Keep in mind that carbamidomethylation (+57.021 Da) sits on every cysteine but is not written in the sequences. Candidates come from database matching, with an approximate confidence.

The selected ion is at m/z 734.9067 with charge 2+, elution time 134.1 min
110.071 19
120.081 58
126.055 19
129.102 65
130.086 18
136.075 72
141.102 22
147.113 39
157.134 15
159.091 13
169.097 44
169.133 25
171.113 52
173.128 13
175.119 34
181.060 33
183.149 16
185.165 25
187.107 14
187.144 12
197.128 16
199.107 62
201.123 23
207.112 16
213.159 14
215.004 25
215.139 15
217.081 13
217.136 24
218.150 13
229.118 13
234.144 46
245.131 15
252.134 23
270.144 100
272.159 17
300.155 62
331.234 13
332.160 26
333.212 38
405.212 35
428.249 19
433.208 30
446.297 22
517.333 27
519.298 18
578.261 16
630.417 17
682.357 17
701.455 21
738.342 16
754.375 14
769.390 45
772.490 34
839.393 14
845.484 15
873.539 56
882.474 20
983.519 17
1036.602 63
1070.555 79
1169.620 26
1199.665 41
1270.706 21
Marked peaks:
147.113	y1
234.144	y2
333.212	y3
446.297	y4
517.333	y5
630.417	y6
701.455	y7
772.490	y8
873.539	y9
1036.602	y10
1199.665	y11
1270.706	y12
199.107	b2
270.144	b3
433.208	b4
839.393	b8
129.102	y1-H2O
130.086	y1-NH3
252.134	b3-H2O
578.261	b5-H2O
171.113	a2
405.212	a4
141.102	internal PA-CO
169.097	internal PA
185.165	internal IV-CO
187.107	internal VS
213.159	internal IV
332.160	internal PAY
136.075	immonium Y
Best hit: TPAYYTAAIAIVSK
Assignment confidence: 99%
Formula: C69H109N15O20
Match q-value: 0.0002
Measured neutral mass: 1467.799 Da
Residues the ladder does not order: T1-P2

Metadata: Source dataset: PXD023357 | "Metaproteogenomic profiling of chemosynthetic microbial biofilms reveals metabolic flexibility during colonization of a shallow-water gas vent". Digestion: trypsin.